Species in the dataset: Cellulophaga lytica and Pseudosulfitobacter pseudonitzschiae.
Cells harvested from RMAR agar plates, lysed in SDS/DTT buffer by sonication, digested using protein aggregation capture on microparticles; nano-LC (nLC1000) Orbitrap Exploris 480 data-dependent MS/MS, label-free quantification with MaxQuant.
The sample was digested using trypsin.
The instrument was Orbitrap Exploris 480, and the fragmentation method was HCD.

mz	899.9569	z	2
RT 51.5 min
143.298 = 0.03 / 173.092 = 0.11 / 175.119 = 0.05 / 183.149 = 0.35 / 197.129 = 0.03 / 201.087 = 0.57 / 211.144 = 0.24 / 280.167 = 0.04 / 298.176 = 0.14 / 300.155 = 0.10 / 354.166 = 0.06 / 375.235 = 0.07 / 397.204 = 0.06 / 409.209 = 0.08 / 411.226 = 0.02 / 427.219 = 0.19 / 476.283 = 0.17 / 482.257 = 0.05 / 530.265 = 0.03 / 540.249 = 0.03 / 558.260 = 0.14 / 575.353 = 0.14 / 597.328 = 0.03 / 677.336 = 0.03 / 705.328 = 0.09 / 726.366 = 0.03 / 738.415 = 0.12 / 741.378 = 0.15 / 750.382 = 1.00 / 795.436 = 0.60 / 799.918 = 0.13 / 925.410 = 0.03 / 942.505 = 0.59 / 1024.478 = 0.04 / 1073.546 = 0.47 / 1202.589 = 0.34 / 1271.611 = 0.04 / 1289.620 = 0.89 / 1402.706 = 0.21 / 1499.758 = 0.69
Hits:
1. AEVPLSEMFGYVTSLR: firm
Formula: C81H127N19O25S; Calculated monoisotopic mass: 1797.8971 Da; Precursor mass error: +1.2 ppm; Bonds covered: 13 of 15; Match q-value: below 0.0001; Protein's organism: Cellulophaga lytica
Interpreted peaks: 175.12 = y1; 375.24 = y3; 476.28 = y4; 575.35 = y5; 738.42 = y6; 795.44 = y7; 942.51 = y8; 1073.55 = y9; 1202.59 = y10; 1289.62 = y11; 1402.71 = y12; 1499.76 = y13; 750.38 = y13^2; 799.92 = y14^2; 201.09 = b2; 300.16 = b3; 397.20 = b4; 597.33 = b6; 726.37 = b7; 1271.61 = y11-18; 741.38 = y13-18^2; 173.09 = a2; 183.15 = internal PL-28; 197.13 = internal VP; 211.14 = internal PL; 280.17 = internal PLS-18; 298.18 = internal PLS; 427.22 = internal PLSE; 558.26 = internal PLSEM; 705.33 = internal PLSEMF